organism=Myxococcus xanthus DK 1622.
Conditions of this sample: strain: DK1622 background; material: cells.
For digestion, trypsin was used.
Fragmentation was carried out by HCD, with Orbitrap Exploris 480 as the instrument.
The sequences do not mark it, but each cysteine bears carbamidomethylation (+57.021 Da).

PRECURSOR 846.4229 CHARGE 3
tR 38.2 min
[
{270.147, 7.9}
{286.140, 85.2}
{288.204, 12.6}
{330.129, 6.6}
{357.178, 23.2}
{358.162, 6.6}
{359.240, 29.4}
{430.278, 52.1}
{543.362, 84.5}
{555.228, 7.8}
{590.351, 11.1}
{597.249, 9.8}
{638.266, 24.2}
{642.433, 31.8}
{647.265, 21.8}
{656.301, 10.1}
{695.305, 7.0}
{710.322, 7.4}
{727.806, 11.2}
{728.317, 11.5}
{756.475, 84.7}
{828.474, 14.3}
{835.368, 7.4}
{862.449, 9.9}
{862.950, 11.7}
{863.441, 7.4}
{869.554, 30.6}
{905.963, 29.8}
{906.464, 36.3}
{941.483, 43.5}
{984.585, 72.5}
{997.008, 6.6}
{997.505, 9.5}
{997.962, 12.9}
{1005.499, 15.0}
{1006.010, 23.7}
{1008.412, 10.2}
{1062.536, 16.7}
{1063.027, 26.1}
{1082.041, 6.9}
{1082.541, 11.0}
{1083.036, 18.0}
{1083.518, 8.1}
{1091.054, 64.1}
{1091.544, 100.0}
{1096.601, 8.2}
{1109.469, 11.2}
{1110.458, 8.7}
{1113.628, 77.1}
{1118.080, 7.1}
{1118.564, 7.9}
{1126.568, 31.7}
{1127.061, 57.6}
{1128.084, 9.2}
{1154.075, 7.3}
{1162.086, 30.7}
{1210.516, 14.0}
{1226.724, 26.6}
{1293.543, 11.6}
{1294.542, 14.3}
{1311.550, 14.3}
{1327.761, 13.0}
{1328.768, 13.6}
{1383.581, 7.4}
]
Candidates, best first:
1. DVAAGNQASGDTTTLEDLNVLAALR and a sodium ion in place of a proton (+21.982 Da), position not fixed by the fragments, probability 90%
Source protein: Acetyl-coenzyme A synthetase (acsA, Q1D984); Observed mass: 2536.247 Da
Fragment ions: b3 = 286.14, y7 = 756.48, y5 = 543.36, y10 = 1113.63, y9 = 984.59, y21++ = 1091.05, y22++ 13C = 1127.06, y4 = 430.28, y18++ = 941.48, y17++ 13C = 906.46, y6 = 642.43, y22++ = 1126.57, y23++ = 1162.09, y8 = 869.55, y17++ = 905.96, y3 = 359.24, y11 = 1226.72, b4 = 357.18, y21-NH3++ 13C = 1083.04, y20++ = 1062.54, y19++ = 1005.50, b14-H2O 13C = 1294.54, b14 = 1311.55, b13 = 1210.52, y12 13C = 1328.77, y12 = 1327.76, y2 = 288.20, y16++ 13C = 862.95, b14-H2O = 1293.54, y21-NH3++ = 1082.54, b11 = 1008.41, b7 = 656.30, y16++ = 862.45, y19-NH3++ 13C = 997.51, y10-NH3 = 1096.60, b8-NH3 = 710.32, y21-H2O++ = 1082.04, int LED = 358.16, y19-NH3++ = 997.01